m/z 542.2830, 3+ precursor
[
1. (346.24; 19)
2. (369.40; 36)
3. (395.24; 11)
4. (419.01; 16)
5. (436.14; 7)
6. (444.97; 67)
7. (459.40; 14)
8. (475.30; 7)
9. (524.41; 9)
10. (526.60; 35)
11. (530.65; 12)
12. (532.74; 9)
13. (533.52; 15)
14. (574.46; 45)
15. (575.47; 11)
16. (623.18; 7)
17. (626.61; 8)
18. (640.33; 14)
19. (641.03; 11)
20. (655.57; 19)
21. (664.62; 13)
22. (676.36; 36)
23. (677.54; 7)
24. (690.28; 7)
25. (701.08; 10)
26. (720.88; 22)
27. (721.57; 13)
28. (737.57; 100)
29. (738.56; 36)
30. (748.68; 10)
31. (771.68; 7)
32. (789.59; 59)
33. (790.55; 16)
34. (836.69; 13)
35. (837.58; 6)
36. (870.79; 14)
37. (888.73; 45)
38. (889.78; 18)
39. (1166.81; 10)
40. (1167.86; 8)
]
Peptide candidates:
1. IASAGFEIVYDINGR (99%)
Modified residues: none; Formula: C73H113N19O23; Share of listed intensity explained: 80%; Bond coverage: 7 of 14; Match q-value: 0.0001; Neutral mass: 1623.827 Da; Order not shown by the fragments: I1-A2, S3-E7, N13-R15
Fragment ions: y6 (737.57), b9²⁺ (444.97), b8 (789.59), y5 (574.46), b9 (888.73), y6 13C (738.56), y6²⁺ (369.40), b7 (676.36), b10²⁺ (526.60), y13²⁺ (720.88), y3 (346.24), b9 13C (889.78), b8 13C (790.55), y7²⁺ (419.01), y4 (459.40), b12²⁺ (640.33), y7 (836.69), y5 13C (575.47), b8²⁺ (395.24), b11 (1166.81), b11 13C (1167.86), b8-H2O (771.68), b9-H2O²⁺ (436.14), y8²⁺ (475.30), y7 13C (837.58)

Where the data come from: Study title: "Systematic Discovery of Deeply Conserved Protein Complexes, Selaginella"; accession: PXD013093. Sample: Selaginella moellendorffii. Enzyme: trypsin. Spectra were acquired on Orbitrap Fusion Lumos. Fragment m/z values are accurate only to about 0.5.